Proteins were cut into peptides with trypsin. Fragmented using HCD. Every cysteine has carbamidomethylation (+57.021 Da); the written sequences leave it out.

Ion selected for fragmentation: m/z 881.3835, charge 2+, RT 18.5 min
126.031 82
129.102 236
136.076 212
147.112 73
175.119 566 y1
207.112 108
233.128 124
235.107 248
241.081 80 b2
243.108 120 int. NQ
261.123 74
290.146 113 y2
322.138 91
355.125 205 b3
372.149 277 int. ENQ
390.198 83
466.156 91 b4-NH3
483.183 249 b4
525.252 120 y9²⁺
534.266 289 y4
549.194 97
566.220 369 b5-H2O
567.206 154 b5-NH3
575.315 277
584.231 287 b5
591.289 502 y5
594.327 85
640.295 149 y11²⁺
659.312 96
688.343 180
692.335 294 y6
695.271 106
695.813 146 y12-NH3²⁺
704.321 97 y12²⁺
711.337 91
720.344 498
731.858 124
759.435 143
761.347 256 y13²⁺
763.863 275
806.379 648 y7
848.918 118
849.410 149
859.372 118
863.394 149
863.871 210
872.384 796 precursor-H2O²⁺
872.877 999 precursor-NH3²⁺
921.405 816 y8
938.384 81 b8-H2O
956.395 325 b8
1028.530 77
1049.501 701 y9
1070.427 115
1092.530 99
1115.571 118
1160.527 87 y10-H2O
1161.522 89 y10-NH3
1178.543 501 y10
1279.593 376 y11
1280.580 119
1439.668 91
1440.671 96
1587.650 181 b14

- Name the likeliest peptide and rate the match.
  [Gln->pyro-Glu]-QENQTEKDNTGPFDR, 99%

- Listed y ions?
  y1, y2, y4, y5, y6, y7, y8, y9, y10, y11, y12 and y13.